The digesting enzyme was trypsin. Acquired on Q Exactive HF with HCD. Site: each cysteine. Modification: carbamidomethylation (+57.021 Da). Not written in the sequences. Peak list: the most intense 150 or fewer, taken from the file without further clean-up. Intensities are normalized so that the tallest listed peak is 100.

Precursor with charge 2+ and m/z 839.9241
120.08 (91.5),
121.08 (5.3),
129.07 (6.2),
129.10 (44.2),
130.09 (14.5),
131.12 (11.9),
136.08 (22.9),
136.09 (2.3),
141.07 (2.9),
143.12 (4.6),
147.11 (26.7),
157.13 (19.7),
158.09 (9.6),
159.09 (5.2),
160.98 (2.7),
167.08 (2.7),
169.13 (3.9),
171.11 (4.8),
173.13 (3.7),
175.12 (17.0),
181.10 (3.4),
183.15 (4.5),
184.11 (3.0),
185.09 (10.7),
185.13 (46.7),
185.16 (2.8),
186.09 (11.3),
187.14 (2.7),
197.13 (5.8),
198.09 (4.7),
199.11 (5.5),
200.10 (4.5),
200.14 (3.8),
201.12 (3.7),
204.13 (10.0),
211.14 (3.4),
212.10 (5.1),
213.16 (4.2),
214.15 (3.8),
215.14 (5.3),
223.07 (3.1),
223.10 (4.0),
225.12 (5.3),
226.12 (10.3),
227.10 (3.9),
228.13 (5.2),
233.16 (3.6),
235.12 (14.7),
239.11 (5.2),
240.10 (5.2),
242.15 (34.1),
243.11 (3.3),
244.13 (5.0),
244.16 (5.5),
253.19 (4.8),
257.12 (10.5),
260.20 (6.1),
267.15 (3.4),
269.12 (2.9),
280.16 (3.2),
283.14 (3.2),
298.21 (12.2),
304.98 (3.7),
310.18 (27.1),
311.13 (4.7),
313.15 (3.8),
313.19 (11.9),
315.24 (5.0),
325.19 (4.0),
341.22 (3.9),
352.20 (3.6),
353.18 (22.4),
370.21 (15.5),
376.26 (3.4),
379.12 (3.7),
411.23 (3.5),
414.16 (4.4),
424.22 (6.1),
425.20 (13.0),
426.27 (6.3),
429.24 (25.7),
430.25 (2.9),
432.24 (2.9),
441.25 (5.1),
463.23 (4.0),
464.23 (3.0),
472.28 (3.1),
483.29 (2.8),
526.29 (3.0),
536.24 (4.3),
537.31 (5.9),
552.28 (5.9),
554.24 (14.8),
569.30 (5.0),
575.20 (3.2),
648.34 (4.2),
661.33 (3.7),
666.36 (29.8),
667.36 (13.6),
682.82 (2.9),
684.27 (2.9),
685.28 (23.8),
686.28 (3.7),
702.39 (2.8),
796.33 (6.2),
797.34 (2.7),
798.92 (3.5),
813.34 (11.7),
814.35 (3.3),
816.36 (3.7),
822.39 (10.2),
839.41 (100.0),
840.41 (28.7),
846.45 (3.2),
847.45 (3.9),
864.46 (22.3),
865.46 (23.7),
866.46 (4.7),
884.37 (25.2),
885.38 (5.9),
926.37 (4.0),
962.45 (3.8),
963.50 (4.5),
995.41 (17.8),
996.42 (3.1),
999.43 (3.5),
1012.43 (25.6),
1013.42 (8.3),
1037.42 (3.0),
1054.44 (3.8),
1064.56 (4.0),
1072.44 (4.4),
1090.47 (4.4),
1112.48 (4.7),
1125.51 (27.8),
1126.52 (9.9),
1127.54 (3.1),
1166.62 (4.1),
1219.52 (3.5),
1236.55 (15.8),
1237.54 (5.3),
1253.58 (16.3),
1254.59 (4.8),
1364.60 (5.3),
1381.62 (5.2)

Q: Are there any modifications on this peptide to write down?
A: Nope.

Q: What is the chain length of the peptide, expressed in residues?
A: Residue count: 14.

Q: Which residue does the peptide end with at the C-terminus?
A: K, that is, lysine.

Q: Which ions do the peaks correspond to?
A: 147.11: y1, 310.18: y2, 425.20: y3, 554.24: y4, 685.28: y5, 813.34: y6, 884.37: y7, 1012.43: y8, 1125.51: y9, 1253.58: y10, 1381.62: y11, 185.13: b2, 298.21: b3, 426.27: b4, 129.10: y1-H2O, 130.09: y1-NH3, 536.24: y4-H2O, 796.33: y6-NH3, 995.41: y8-NH3, 1236.55: y10-NH3, 1364.60: y11-NH3, 682.82: y11-NH3++, 537.31: b5-NH3, 157.13: a2, 313.19: internal ALQ, 370.21: internal LQQ, 441.25: internal ALQQ, 483.29: internal LQQL, 136.08: immonium Y, 996.42: y8-NH3 M+1, 1126.52: y9 M+1, 1127.54: y9 M+2, 1237.54: y10-NH3 M+1, 1254.59: y10 M+1

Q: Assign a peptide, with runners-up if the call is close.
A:
1) LALQQLQAQMEDYK (confidence 99%)

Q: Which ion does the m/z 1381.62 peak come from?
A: You are looking at y11 at m/z 1381.62, which corresponds to the last 11 residues (QQLQAQMEDYK), charge 1+.

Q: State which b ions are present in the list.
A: b2, b3 and b4.

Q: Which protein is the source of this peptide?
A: Cingulin (Cgn, P59242), residues 855 to 868.

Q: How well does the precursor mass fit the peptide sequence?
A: Computed m/z 839.9271, giving -3.5 ppm error.